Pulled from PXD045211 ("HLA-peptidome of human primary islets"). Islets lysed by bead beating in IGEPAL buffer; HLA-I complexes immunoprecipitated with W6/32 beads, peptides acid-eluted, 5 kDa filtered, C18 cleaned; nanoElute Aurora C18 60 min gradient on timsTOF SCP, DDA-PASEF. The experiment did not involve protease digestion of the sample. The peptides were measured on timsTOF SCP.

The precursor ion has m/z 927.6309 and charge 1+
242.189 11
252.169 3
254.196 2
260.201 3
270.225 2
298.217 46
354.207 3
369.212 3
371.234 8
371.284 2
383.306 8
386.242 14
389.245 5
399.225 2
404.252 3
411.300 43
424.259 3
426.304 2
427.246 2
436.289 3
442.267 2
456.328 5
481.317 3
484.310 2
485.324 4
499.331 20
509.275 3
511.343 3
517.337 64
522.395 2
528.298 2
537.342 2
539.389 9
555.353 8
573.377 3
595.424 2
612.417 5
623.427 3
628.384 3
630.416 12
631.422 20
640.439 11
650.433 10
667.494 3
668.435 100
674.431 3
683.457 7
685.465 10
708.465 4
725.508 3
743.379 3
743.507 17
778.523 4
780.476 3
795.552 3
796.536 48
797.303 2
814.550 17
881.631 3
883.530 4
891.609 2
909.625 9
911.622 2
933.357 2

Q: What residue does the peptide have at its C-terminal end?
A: L/I, that is, leucine or isoleucine.

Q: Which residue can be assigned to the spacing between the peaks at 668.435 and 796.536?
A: They sit 128.101 apart, and that matches lysine (K) (residue mass 128.095).

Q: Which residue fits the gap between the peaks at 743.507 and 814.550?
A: Difference 71.043, in line with alanine (A) (residue mass 71.037).

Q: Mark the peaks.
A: 668.44 b6; 517.34 y4; 796.54 b7; 298.22 b3; 411.30 b4; 499.33 y4-H2O; 814.55 y7; 743.51 y6; 386.24 int KEK; 630.42 y5; 242.19 y2-H2O; 640.44 a6; 650.43 b6-H2O; 539.39 b5; 909.63 parent-H2O; 371.23 y3-H2O; 383.31 a4; 389.25 y3; 612.42 y5-H2O; 778.52 b7-H2O; 725.51 y6-H2O; 260.20 y2; 484.31 int LIKE; 270.23 a3; 426.30 int ALIK

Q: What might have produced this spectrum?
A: LALIKEKI, 0.99

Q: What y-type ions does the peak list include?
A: y2, y3, y4, y5, y6 and y7.

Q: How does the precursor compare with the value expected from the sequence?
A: Calculated m/z: 927.6237; error: +7.7 ppm.

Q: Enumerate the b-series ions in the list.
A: b3, b4, b5, b6 and b7.

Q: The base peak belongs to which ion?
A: That's b6 at m/z 668.435, in other words the first 6 residues (LALIKE), charge 1+.